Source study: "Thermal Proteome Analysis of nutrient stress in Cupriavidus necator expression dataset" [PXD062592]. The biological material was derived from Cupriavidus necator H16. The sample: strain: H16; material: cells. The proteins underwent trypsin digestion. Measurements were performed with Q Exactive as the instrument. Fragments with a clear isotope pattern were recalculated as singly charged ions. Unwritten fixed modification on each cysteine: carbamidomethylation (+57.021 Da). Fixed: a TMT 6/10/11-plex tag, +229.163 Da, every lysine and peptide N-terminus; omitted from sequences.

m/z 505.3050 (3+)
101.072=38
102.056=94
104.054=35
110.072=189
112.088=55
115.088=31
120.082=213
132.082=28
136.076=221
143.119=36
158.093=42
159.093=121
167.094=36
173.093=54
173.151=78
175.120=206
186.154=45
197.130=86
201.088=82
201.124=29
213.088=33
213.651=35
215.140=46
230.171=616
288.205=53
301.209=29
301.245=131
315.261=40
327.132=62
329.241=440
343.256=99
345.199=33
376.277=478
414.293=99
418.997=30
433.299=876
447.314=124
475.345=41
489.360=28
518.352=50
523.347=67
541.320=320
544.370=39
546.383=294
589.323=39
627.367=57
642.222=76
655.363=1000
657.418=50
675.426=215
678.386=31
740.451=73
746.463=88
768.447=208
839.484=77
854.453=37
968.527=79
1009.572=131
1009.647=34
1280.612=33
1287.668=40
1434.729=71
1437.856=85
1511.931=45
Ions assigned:
376.277,y1
433.299,y2
546.383,y3
675.426,y4
746.463,y5
329.241,b1
541.320,b3
655.363,b4
768.447,b5
839.484,b6
968.527,b7
657.418,y4-H2O
301.245,a1
627.367,a4
740.451,a5
173.093,internal AE-CO
201.088,internal AE
213.088,internal PD
327.132,internal PDN
102.056,imm E
230.171,whole tag
Top candidate: VPDNLAELGK (prob. 0.99)
Chemical formula: C62[13C]8H118N14[15N]2O20; Mass error: +0.9 ppm; Intensity explained: 65%; Cleavages seen: 8 of 9; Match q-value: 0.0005; Measured neutral mass: 1512.893 Da